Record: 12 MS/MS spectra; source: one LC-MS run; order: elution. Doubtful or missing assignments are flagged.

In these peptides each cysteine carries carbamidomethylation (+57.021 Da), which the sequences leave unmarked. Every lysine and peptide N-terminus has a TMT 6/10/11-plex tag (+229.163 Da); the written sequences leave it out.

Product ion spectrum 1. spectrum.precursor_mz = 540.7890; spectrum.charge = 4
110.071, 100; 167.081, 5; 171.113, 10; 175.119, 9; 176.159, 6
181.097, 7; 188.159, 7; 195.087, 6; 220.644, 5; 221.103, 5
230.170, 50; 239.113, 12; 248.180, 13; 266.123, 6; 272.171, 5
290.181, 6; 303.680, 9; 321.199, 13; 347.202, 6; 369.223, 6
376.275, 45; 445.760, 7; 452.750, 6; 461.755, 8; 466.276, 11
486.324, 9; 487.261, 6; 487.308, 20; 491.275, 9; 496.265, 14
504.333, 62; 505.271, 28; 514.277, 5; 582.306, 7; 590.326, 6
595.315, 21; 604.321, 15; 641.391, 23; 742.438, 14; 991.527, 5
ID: RT[Phospho]HSAGTSPTITHQK [0.85]; alternatively RTHS[Phospho]AGTSPTITHQK [0.15]
Same sequence; the site is what is uncertain.
Organism: Homo sapiens
Peak annotations, assuming the first:
imm H	110.071
internal TH-H2O	221.103
intact tag	230.170
internal TH	239.113
internal HQ	266.123
y3++	321.199
b4-H3PO4++	347.202
y1	376.275
b7-H3PO4++	461.755
y2-H2O	486.324
y2-NH3	487.308
y2	504.333
b8-H3PO4++	505.271
b10-H3PO4++	604.321
y3	641.391
y4	742.438

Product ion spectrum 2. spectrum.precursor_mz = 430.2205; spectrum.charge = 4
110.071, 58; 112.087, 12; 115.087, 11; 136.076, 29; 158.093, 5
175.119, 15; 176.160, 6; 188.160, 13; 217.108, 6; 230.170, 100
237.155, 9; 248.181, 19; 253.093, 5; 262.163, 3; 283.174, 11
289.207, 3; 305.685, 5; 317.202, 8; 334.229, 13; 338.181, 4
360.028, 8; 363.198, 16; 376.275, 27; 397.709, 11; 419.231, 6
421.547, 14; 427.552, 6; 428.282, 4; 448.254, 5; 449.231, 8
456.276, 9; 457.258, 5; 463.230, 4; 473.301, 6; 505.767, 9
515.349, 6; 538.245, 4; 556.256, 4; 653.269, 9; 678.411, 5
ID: SRHDS[Phospho]MYRK [0.99]
Organism: Homo sapiens
Peak annotations:
imm H	110.071
imm R-NH3	112.087
imm Y	136.076
intact tag	230.170
b2++	237.155
internal HD	253.093
a1	289.207
b3++	305.685
b1	317.202
b4++	363.198
y1	376.275
b5-H3PO4++	397.709
y5-H3PO4++	448.254
b2-NH3	456.276
b6-H3PO4++	463.230
b2	473.301
y6-H3PO4++	505.767
y2-NH3	515.349
y3-NH3	678.411

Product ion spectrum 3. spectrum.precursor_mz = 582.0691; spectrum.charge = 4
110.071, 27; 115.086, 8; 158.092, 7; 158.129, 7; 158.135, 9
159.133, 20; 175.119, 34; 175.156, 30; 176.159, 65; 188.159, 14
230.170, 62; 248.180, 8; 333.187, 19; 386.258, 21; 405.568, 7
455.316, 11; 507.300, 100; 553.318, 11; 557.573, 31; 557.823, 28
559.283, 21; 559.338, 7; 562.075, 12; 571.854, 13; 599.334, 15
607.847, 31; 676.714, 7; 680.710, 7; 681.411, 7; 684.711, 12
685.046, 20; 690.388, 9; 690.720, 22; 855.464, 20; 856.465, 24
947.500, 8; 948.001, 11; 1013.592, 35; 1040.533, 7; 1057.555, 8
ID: S[Phospho]KESARDPKPEASR [0.50]; alternatively SKES[Phospho]ARDPKPEASR [0.40]
Same sequence; the site is what is uncertain.
Organism: Homo sapiens
Peak annotations, assuming the first:
y1-NH3	158.092
y1	175.119
intact tag	230.170
y3	333.187
y7++	507.300
precursor-H3PO4++++	557.573
precursor-H3PO4++++ iso1	557.823
y5	559.283
b7-H3PO4++	607.847
internal PKPE	681.411
a3	855.464
y7	1013.592

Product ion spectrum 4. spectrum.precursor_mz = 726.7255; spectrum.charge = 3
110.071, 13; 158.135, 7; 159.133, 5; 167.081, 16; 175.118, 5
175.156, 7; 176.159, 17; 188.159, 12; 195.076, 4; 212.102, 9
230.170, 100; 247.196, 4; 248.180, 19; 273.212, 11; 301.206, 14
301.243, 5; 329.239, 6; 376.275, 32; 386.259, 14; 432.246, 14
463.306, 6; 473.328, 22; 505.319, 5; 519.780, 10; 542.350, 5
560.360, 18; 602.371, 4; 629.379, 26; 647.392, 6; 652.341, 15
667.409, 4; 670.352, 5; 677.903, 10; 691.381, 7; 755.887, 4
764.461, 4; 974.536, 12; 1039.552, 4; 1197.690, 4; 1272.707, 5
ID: AMHT[Phospho]PKPSVGEEK [0.90]; alternatively AMHTPKPS[Phospho]VGEEK [0.10]
Same sequence; the site is what is uncertain.
Organism: Homo sapiens
Peak annotations, assuming the first:
imm H	110.071
intact tag	230.170
a1	273.212
b1	301.206
y1	376.275
b2	432.246
y2	505.319
internal KPS	542.350
b4-H3PO4	652.341
y4	691.381
y7	974.536

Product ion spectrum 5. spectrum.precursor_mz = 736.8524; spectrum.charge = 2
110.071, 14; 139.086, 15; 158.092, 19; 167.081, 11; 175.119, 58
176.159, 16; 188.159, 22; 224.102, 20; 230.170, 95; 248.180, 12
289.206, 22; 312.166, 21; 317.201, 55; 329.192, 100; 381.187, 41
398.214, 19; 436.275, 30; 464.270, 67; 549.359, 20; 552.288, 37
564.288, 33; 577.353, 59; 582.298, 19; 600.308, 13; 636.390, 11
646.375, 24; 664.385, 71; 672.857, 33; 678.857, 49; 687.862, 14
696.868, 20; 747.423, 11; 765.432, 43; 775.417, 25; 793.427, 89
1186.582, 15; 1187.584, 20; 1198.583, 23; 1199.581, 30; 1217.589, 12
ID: SFLSEPSS[Phospho]PGR [0.90]; alternatively SFLSEPS[Phospho]SPGR [0.05]
Same sequence; the site is what is uncertain.
Organism: Homo sapiens
Peak annotations, assuming the first:
y1-NH3	158.092
y1	175.119
intact tag	230.170
a1	289.206
y3-NH3	312.166
b1	317.201
y3	329.192
y4-H3PO4	398.214
a2	436.275
b2	464.270
a3	549.359
b3	577.353
y6-H3PO4	582.298
a4	636.390
b4-H2O	646.375
b4	664.385
precursor-H3PO4++	687.862
a5	765.432
b5-H2O	775.417
b5	793.427

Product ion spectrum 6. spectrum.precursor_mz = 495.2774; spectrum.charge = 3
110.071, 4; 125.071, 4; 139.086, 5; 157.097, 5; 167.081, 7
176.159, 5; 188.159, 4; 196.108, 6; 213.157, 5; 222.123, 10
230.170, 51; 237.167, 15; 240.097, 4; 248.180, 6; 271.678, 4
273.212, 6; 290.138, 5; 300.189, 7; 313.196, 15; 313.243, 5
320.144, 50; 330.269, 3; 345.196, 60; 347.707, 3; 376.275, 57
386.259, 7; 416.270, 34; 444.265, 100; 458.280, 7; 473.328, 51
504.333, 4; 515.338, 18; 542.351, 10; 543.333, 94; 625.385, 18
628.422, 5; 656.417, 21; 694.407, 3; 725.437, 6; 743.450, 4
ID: DVVLSTS[Phospho]PK [0.98]
Organism: Homo sapiens
Peak annotations:
intact tag	230.170
y2++	237.167
y3-H3PO4++	271.678
internal VLS	300.189
b1	345.196
y1	376.275
a2	416.270
b2	444.265
y2	473.328
a3	515.338
y3-H3PO4	542.351
b3	543.333
a4	628.422
b4	656.417
b5-H2O	725.437
b5	743.450

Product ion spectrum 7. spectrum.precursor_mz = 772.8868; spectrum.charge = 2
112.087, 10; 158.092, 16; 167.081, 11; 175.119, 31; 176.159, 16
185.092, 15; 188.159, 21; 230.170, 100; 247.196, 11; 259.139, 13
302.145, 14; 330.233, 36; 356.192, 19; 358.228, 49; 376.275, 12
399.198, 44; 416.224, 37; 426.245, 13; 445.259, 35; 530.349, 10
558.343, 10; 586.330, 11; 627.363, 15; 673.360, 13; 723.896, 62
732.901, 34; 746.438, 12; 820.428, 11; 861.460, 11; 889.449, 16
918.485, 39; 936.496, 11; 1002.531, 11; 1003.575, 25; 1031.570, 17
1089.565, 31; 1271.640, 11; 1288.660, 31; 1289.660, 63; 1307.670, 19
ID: QSIS[Phospho]FSGLPSGR [0.99]
Organism: Homo sapiens
Peak annotations:
imm R-NH3	112.087
y1-NH3	158.092
internal PS-H2O	167.081
y1	175.119
internal PS	185.092
intact tag	230.170
y3-NH3	302.145
a1	330.233
b1	358.228
y4-NH3	399.198
y4	416.224
b2	445.259
a3	530.349
b3	558.343
y6	586.330
b4-H3PO4	627.363
y7	673.360
precursor-H3PO4++	723.896
y8	820.428
b6-H3PO4	861.460
y9-H3PO4	889.449
b7-H3PO4	918.485
y10-H3PO4	1002.531
b8-H3PO4	1031.570
y11-H3PO4	1089.565

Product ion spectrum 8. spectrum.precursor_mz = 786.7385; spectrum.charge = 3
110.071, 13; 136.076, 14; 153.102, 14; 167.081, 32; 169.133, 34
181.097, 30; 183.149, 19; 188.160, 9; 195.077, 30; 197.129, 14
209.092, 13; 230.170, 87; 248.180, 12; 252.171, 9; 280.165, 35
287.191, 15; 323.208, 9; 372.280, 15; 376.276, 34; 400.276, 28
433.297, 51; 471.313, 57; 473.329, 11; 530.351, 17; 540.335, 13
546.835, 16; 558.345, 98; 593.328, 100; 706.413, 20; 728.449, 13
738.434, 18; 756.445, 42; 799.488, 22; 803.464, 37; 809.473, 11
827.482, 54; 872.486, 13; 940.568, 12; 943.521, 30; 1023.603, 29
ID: GLASPTAIT[Phospho]PVAS[Phospho]PICGK [0.99]
Organism: Homo sapiens
Peak annotations:
internal PV-CO	169.133
internal PV	197.129
intact tag	230.170
b1	287.191
a2	372.280
y1	376.276
b2	400.276
y2	433.297
b3	471.313
a4	530.351
b4-H2O	540.335
b4	558.345
y3	593.328
y4	706.413
a6	728.449
b6-H2O	738.434
b6	756.445
a7	799.488
y5	803.464
b7-H2O	809.473
b7	827.482
y6-H3PO4	872.486
b8	940.568
y7-H3PO4	943.521
b9-H3PO4	1023.603

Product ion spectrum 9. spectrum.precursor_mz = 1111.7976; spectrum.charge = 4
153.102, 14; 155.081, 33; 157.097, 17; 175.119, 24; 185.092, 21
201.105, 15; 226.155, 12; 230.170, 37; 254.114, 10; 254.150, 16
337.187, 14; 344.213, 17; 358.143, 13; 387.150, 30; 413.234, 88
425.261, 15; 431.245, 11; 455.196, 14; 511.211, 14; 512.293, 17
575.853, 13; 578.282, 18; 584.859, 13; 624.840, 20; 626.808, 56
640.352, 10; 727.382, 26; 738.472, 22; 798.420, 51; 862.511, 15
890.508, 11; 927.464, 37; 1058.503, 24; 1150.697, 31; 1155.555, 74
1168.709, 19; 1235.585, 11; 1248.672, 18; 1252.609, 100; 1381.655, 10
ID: NS[Phospho]PVTKTPPRDLPTIPGVTS[Phospho]PSSDEPPMEASQSHLR [0.20]; alternatively NS[Phospho]PVTKT[Phospho]PPRDLPTIPGVTSPSSDEPPMEASQSHLR [0.15]; alternatively NS[Phospho]PVTKTPPRDLPTIPGVTSPSS[Phospho]DEPPMEASQSHLR [0.15]; alternatively NS[Phospho]PVTKTPPRDLPTIPGVTSPS[Phospho]SDEPPMEASQSHLR [0.10]; alternatively none of these [0.40]
Same sequence; the site is what is uncertain.
Peak annotations, assuming the first:
internal PG	155.081
internal GV	157.097
y1	175.119
internal PS	185.092
intact tag	230.170
internal PGV	254.150
b1	344.213
internal PME	358.143
internal PSSD	387.150
b2-H3PO4	413.234
y3	425.261
internal EPPM	455.196
b2	511.211
y4	512.293
y10++	578.282
b7-H3PO4++	584.859
b7-H2O++	624.840
y11++	626.808
y5	640.352
y6	727.382
y7	798.420
y8	927.464
y9	1058.503
y10	1155.555
b7-H3PO4	1168.709
y11-NH3	1235.585
b7-H2O	1248.672
y11	1252.609
y12	1381.655

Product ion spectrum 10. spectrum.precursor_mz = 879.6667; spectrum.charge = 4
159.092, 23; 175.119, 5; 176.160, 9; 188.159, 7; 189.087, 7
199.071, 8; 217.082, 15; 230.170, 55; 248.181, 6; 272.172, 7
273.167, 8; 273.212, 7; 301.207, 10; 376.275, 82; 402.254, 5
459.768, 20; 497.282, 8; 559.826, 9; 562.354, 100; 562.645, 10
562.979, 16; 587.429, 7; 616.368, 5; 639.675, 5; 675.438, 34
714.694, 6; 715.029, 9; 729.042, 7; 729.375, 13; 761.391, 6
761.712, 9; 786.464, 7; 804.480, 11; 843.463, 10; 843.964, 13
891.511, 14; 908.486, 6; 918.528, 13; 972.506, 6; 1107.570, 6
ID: KSEDSLLRNS[Phospho]DEEES[Phospho]ASESELWK [0.70]; alternatively KSEDSLLRNS[Phospho]DEEESAS[Phospho]ESELWK [0.25]
Same sequence; the site is what is uncertain.
Organism: Homo sapiens
Peak annotations, assuming the first:
imm W	159.092
internal SE-CO	189.087
internal SE-H2O	199.071
internal SE	217.082
intact tag	230.170
y2-NH3++	273.167
y1	376.275
b3++	402.254
b4++	459.768
b6++	559.826
y2	562.354
b1	587.429
b7++	616.368
y3	675.438
y4	804.480
b11-H3PO4++	843.463
b11-H3PO4++ iso1	843.964
y5	891.511
b4	918.528
b13-H3PO4++	972.506

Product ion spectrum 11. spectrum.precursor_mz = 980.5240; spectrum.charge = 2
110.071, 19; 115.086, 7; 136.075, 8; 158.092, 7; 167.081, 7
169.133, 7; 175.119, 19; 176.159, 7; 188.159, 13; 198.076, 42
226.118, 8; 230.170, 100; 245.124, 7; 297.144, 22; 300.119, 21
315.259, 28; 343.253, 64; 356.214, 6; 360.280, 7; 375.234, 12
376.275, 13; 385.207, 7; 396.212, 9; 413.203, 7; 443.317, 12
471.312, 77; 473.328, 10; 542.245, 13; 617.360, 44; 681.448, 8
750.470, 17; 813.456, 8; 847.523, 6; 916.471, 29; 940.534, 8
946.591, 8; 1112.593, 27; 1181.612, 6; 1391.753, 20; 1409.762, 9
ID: LQPLS[Phospho]PVPSDIEISR [0.99]
Organism: Homo sapiens
Peak annotations:
y1-NH3	158.092
y1	175.119
internal QP	226.118
intact tag	230.170
y2-NH3	245.124
internal PSD	300.119
a1	315.259
b1	343.253
y3	375.234
internal PSDI	413.203
a2	443.317
b2	471.312
internal PSDIE	542.245
y5	617.360
b4	681.448
b5-H3PO4	750.470
b6-H3PO4	847.523
y8	916.471
b7-H3PO4	946.591
y10	1112.593
y11-H3PO4	1181.612
y13-H3PO4	1391.753

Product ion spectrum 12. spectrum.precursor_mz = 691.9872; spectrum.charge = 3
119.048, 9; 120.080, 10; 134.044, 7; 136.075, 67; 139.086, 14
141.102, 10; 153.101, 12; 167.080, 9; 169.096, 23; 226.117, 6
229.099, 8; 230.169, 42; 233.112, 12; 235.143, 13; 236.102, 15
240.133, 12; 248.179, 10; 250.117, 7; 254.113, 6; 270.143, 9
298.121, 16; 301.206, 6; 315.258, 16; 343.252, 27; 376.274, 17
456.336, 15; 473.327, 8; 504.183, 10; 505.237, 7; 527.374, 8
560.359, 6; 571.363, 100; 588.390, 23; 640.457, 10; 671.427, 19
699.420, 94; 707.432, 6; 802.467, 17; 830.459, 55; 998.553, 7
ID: ILDQMPAT[Phospho]PSSPMYVD [0.45]; alternatively ILDQMPATPSS[Phospho]PMYVD [0.35]; alternatively ILDQMPATPS[Phospho]SPMYVD [0.10]; alternatively ILDQMPATPSSPMY[Phospho]VD [0.05]
Same sequence; the site is what is uncertain.
Organism: Homo sapiens
Peak annotations, assuming the first:
y1	134.044
imm Y	136.075
internal PA-CO	141.102
internal PA	169.096
internal MP	229.099
intact tag	230.169
y2	233.112
a1	315.258
b1	343.252
b2	456.336
b3	571.363
a4	671.427
b4	699.420
a5	802.467
b5	830.459
b7	998.553

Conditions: organism=Homo sapiens. Sample conditions: strain: KKU-100; material: biliary tract cancer cells; extract: IMAC phosphopeptide enrichment. Cleavage enzyme: trypsin. MS used: Q Exactive.